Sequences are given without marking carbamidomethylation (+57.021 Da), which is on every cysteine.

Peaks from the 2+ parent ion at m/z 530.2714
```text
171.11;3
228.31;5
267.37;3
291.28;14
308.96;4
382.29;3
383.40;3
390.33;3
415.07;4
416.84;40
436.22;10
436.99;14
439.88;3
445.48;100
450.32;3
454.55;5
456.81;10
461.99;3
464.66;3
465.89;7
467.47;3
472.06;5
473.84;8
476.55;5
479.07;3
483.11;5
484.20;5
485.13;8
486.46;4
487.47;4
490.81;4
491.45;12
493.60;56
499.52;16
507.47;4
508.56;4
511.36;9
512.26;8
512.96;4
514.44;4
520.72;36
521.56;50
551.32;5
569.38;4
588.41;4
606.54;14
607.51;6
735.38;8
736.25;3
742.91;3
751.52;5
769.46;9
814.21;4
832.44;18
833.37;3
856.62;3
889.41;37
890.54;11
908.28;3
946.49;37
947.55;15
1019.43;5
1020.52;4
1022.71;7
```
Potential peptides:
#1 IGGPEDTVSGK (firm, 99%)
PTMs: none; Molecular formula: C44H74N12O18; Calculated mass: 1058.5244 Da; Error: +3.6 ppm; Bonds covered: 8 of 10; Residues whose order the peaks leave open: S9-K11
Labelled peaks:
b(2): 171.11
b(3): 228.31
y(3): 291.28
y(4): 390.33
y(8)++: 416.84
b(5)-H2O or y(9)-H2O++: 436.22
y(9)++: 445.48
y(10)++: 473.84
y(5): 491.45
precursor-H2O++: 521.56
b(6)-H2O: 551.32
b(6): 569.38
y(6)-H2O: 588.41
y(6): 606.54
y(6) isotope: 607.51
y(7): 735.38
y(7) isotope: 736.25
b(8): 769.46
y(8): 832.44
y(8) isotope: 833.37
y(9): 889.41
y(9) isotope: 890.54
y(10): 946.49
y(10) isotope: 947.55

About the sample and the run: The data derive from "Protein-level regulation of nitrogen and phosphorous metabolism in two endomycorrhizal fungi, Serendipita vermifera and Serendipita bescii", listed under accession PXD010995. The biological material was derived from Serendipita vermifera MAFF 305830. Proteins were subjected to digestion with trypsin. Fragment tolerance: 0.5 m/z.